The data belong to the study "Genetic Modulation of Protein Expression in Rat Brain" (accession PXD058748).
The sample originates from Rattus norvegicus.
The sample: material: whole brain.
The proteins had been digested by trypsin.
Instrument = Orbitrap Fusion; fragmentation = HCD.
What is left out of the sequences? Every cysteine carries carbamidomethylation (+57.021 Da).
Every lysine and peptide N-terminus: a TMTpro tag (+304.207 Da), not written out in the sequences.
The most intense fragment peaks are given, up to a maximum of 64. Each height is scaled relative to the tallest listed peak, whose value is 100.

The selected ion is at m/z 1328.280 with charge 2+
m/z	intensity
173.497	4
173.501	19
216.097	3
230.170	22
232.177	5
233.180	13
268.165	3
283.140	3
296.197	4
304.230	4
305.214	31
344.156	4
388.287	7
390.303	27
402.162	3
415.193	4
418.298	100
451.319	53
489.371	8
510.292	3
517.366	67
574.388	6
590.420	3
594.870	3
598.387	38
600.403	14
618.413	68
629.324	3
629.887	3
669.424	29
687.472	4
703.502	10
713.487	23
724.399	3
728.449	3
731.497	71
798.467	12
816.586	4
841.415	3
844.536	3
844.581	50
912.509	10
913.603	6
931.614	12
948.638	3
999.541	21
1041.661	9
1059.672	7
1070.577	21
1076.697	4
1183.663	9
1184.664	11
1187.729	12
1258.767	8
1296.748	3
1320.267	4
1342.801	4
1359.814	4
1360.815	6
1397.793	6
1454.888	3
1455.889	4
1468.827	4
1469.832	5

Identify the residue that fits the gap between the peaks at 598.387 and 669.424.
The gap equals 71.037 and corresponds to alanine (A), which has a residue mass of 71.037.

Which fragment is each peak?
451.32 = y1 | 598.39 = y2 | 669.42 = y3 | 798.47 = y4 | 912.51 = y5 | 999.54 = y6 | 1070.58 = y7 | 1183.66 = y8 | 1296.75 = y9 | 1397.79 = y10 | 1468.83 = y11 | 418.30 = b1 | 517.37 = b2 | 618.41 = b3 | 731.50 = b4 | 844.58 = b5 | 931.61 = b6 | 1059.67 = b7 | 1187.73 = b8 | 1258.77 = b9 | 1359.81 = b10 | 600.40 = b3-H2O | 713.49 = b4-H2O | 913.60 = b6-H2O | 1041.66 = b7-H2O | 1454.89 = b11-H2O | 390.30 = a1 | 489.37 = a2 | 590.42 = a3 | 703.50 = a4 | 816.59 = a5 | 216.10 = int(SQ) | 344.16 = int(SQQ) | 402.16 = int(ASNE) | 415.19 = int(SQQA) | 305.21 = intact tag | 1184.66 = y8 M+1 | 1360.82 = b10 M+1 | 1455.89 = b11-H2O M+1 | 1469.83 = y11 M+1

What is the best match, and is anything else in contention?
- LVTLISQQATLLASNEAFK: confident, 99%

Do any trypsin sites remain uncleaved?
There are none.